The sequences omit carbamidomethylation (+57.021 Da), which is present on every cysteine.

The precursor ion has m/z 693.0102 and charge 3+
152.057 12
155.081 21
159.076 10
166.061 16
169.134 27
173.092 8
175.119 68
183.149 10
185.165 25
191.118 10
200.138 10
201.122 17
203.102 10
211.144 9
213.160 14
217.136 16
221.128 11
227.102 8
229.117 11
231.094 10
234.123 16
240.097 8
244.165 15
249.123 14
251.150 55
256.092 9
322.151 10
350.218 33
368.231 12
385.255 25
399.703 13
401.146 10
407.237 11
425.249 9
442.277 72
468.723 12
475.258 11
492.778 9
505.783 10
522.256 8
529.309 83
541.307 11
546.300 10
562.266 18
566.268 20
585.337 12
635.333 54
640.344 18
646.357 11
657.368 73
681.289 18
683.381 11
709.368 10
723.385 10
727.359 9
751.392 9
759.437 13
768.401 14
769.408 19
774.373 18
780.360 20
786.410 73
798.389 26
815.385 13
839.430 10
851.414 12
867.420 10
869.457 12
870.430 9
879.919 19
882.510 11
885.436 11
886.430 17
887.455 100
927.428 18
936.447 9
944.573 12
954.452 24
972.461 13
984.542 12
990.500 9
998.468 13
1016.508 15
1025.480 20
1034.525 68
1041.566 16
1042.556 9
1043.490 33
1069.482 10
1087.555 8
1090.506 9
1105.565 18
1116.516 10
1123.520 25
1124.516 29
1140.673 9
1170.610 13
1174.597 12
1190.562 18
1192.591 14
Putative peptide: IHVGPMYSSAFTEQSGPLR - 99%
Mods: none | Molecular formula: C92H141N25O28S | Calculated monoisotopic mass: 2076.0099 Da | Matched intensity: 57% | Backbone bonds with an ion: 15 of 18 | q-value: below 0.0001 | From protein: Uncharacterized protein (SPO3324, Q5LN88)
Ions assigned:
- internal GP, 155.081
- internal SA, 159.076
- y1, 175.119
- internal PL-CO, 183.149
- internal PL, 211.144
- internal FT-CO, 221.128
- internal FT, 249.123
- b2, 251.150
- b3, 350.218
- y3-NH3, 368.231
- y3, 385.255
- b7^2, 399.703
- b4, 407.237
- y4-NH3, 425.249
- y4, 442.277
- b10^2, 522.256
- y5, 529.309
- b6, 635.333
- y6-NH3, 640.344
- y6, 657.368
- y7-H2O, 768.401
- y7, 786.410
- b7, 798.389
- b8-H2O, 867.420
- y8-NH3, 870.430
- b8, 885.436
- y8, 887.455
- b9-H2O, 954.452
- b9, 972.461
- y9-H2O, 1016.508
- b10-H2O, 1025.480
- y9, 1034.525
- b10, 1043.490
- y10-H2O, 1087.555
- y10, 1105.565
- b11, 1190.562
- y11, 1192.591

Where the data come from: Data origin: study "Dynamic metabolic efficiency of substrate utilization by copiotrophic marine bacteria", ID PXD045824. Species in the dataset: Alteromonas macleodii and Ruegeria pomeroyi DSS-3. Recorded for this sample: strain: DSS-3; material: cells; medium: glucose + acetate. The digestion used trypsin. Spectra from Orbitrap Fusion.